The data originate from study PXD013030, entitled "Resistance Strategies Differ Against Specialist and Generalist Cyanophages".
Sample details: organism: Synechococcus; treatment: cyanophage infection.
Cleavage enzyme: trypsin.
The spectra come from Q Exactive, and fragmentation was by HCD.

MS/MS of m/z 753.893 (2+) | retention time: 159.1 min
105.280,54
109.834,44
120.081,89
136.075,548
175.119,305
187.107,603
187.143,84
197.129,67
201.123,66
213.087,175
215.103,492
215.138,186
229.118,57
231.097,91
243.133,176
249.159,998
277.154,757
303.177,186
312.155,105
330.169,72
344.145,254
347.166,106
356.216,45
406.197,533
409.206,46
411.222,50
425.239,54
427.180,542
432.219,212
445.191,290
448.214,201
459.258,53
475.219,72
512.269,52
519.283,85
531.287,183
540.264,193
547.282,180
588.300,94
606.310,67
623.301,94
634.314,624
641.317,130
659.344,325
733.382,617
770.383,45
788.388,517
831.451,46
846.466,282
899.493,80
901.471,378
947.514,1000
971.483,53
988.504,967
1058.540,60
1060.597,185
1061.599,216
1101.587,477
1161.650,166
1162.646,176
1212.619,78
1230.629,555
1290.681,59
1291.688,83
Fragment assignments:
136.075 → imm(Y)
175.119 → y1
201.123 → int(LS)
215.138 → int(LE-CO)
229.118 → int(VE)
243.133 → int(LE)
249.159 → a2
277.154 → b2
303.177 → y2
356.216 → int(LEL)
406.197 → b3
432.219 → y3
519.283 → b4
531.287 → y4
588.300 → b5-H2O
606.310 → b5
659.344 → y5
770.383 → y6-H2O
788.388 → y6
901.471 → y7
971.483 → y8-NH3
988.504 → y8
1058.540 → b9-NH3
1101.587 → y9
1212.619 → y10-H2O
1230.629 → y10
Plausible peptides: {"YLELSLEQVEQR": "99%"}
Elemental formula: C66H107N17O23
Calculated monoisotopic mass: 1505.7726 Da
Share of listed intensity explained: 51%
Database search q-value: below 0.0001
Precursor neutral mass: 1505.771 Da
Probably co-isolated: DVETITLVSVTGDR, charge 2, m/z 752.89; its peaks: b2 215.103, b3 344.145, y3 347.166, b4 445.191, y4 448.214, y5 547.282, y6 634.314, y7 733.382, y8 846.466, y9 947.514, y10 1060.597, y11 1161.650, y12 1290.681